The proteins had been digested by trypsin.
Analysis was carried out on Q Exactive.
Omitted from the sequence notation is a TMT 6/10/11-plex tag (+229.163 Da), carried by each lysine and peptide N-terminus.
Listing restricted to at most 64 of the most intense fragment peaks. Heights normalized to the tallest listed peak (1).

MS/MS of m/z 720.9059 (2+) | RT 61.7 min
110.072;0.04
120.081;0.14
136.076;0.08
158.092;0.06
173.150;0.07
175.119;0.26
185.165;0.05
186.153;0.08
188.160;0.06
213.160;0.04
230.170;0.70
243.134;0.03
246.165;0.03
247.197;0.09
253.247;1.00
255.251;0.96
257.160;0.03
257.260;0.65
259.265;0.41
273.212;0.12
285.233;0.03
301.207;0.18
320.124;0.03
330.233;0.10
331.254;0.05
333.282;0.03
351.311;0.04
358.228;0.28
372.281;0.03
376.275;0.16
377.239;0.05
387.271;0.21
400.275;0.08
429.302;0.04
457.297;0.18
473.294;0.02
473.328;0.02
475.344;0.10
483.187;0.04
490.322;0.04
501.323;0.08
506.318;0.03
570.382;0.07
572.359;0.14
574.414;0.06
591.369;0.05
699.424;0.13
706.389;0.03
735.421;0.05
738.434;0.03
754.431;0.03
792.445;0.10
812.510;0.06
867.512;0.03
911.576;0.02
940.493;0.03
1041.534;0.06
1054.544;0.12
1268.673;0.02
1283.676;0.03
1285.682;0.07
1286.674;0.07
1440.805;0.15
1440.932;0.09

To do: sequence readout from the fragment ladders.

The 2+ precursor at m/z 720.9059 corresponds to a neutral mass of 1439.797 Da.

y fragments, read from the C-terminus, starting with one water and one proton (19.018):
y1 175.119: +156.101 = R
y3 387.271: +212.152 = possibly L/I + V (order not shown)
y? 706.389: +319.118 = a gap, left open
y? 940.493: +234.104 = possibly A + Y, or F + S, or H + P (order not shown)
y? 1041.534: +101.041 = T
How far from the last y ion to MH+? 399.27 = possibly A + V, or G + L/I, after taking off the terminal +229.16 (order not shown)

From the N-terminus, the b series, with one proton (1.007) as its origin:
b1 301.207: +300.200 = A with the terminal +229.16
b2 400.275: +99.068 = V
b3 501.323: +101.048 = T
b4 572.359: +71.036 = A
b5 735.421: +163.062 = Y
b6 792.445: +57.024 = G
b8 1054.544: +262.099 = possibly D + F, or M + M (order not shown)
MH+ less water exceeds the last b ion by 368.25, corresponding to a gap, left open

The steps fix AVTAYG(262.099 Da)(212.152 Da)R, where a mass stands for residues that they leave open.

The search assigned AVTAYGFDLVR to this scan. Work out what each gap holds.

262.099: FD, 262.095 by calculation
212.152: LV, 212.152 by calculation
Peptide mass: 1439.798 Da (calculated).

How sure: 99%
Assignments: {"175.119": "y1 +R", "387.271": "y3 +LV", "706.389": "y6 +GFD", "940.493": "y8 +AY", "1041.534": "y9 +T", "301.207": "b1 +A", "400.275": "b2 +V", "501.323": "b3 +T", "572.359": "b4 +A", "735.421": "b5 +Y", "792.445": "b6 +G", "1054.544": "b8 +FD", "158.092": "y1-NH3", "257.160": "y2-NH3", "273.212": "a1", "372.281": "a2", "473.328": "a3", "1440.805": "parent", "320.124": "int GFD", "483.187": "int YGFD", "120.081": "F immonium", "136.076": "Y immonium", "230.170": "intact tag"}